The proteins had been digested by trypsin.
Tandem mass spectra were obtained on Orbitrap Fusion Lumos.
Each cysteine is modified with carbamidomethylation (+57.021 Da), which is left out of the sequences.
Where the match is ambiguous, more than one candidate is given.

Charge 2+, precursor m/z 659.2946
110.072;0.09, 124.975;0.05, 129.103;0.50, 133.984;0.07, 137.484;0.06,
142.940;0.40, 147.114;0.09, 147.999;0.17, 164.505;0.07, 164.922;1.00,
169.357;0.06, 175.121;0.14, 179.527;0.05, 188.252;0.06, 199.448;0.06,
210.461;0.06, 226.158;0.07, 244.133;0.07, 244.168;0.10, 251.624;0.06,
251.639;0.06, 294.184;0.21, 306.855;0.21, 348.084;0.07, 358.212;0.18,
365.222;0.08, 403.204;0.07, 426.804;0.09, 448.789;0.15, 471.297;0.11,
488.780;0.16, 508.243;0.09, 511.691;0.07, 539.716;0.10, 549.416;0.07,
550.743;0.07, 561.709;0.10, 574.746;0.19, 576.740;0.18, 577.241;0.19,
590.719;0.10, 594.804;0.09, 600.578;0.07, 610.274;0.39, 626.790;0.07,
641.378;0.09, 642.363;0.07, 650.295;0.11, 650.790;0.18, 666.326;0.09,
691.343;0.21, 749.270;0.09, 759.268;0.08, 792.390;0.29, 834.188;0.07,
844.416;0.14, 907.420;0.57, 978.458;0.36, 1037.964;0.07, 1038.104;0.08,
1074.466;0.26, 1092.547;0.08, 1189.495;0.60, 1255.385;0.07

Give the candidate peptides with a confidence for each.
{"KDDDDEEIGGPK": 0.99}

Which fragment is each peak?
147.11 y1+; 244.17 y2+; 358.21 y4+; 471.30 y5+; 844.42 y8+; 1074.47 y10+; 1189.50 y11+; 244.13 b2+; 129.10 y1-H2O+; 226.16 y2-H2O+; 577.24 b11-H2O++; 650.30 precursor-H2O++; 650.79 precursor-NH3++

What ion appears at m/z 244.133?
m/z 244.133 is identified as b2+, representing the first 2 residues (KD), charge 1+.